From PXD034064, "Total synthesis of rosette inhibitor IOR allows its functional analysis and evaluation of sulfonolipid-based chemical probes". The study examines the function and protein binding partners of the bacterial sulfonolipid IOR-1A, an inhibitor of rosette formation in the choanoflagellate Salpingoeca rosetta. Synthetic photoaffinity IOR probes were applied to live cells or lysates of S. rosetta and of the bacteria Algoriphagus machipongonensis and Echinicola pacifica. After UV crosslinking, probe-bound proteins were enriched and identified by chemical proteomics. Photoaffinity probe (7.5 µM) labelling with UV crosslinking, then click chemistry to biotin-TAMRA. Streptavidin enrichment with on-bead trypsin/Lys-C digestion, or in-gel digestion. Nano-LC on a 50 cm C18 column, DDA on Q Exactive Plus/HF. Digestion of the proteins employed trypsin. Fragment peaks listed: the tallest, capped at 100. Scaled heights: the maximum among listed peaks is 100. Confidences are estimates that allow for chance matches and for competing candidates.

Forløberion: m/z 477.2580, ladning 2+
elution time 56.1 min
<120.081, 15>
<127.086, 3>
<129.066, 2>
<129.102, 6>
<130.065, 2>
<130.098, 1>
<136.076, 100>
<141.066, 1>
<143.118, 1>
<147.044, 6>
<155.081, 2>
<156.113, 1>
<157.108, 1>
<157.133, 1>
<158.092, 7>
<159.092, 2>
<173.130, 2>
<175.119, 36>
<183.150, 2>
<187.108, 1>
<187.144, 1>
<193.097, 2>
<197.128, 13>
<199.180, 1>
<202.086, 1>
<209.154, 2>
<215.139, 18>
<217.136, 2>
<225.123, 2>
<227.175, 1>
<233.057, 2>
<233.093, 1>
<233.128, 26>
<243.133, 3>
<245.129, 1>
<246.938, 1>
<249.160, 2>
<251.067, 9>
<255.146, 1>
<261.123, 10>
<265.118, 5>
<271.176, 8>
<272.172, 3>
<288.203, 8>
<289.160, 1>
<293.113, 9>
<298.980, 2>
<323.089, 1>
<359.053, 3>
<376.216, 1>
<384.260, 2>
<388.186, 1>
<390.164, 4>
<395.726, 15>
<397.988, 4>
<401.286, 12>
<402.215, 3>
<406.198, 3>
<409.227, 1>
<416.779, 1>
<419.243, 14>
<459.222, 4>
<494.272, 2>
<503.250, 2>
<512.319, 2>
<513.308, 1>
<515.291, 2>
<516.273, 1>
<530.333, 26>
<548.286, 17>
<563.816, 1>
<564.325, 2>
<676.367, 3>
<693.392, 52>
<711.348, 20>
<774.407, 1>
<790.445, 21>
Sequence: YPYELLR
Certainty: very strong
Also possible: none
Elemental formula: C46H68N10O12; Calculated mass: 952.5018 Da; Error: -0.4 ppm; Explained intensity: 69%; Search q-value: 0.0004; Measured neutral mass: 952.501 Da; Residues the ladder does not order: none
Interpreted peaks:
- 175.119: y1
- 288.203: y2
- 401.286: y3
- 530.333: y4
- 693.392: y5
- 790.445: y6
- 395.726: y6++
- 261.123: b2
- 157.108: y1-H2O
- 158.092: y1-NH3
- 271.176: y2-NH3
- 384.260: y3-NH3
- 512.319: y4-H2O
- 513.308: y4-NH3
- 676.367: y5-NH3
- 233.128: a2
- 199.180: internal LL-CO
- 215.139: internal EL-CO
- 225.123: internal EL-H2O
- 227.175: internal LL
- 243.133: internal EL
- 265.118: internal YE-CO
- 293.113: internal YE
- 388.186: internal YEL-H2O
- 390.164: internal PYE
- 406.198: internal YEL
- 503.250: internal PYEL
- 136.076: Imm-Y